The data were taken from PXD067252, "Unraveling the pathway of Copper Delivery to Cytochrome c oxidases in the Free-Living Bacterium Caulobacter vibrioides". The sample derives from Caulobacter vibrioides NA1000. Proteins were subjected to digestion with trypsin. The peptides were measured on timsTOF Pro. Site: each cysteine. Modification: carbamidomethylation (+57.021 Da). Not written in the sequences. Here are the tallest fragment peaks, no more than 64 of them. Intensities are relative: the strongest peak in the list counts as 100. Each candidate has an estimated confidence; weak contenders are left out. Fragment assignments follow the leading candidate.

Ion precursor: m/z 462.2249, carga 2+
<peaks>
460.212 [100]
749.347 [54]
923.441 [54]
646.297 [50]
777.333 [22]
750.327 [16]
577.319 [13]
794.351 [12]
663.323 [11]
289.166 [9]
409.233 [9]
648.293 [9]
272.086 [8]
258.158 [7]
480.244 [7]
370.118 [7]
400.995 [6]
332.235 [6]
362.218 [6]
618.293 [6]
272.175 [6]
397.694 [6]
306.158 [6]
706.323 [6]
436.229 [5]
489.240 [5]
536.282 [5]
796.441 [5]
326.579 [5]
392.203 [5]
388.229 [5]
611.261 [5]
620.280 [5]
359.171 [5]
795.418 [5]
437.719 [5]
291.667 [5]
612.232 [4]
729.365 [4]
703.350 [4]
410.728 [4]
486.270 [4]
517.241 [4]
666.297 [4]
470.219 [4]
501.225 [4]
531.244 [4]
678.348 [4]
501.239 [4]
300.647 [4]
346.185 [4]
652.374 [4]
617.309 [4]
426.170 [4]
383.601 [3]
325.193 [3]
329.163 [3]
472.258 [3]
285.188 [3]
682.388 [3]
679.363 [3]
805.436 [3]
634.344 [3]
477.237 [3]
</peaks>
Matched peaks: 666.297 [y5] | 258.158 [b2] | 460.212 [b4] | 646.297 [b5] | 777.333 [b6] | 648.293 [y5-H2O] | 749.347 [a6] | 923.441 [parent] | 359.171 [internal RSD]
Proposed peptides:
1. TRSDWMK | 0.80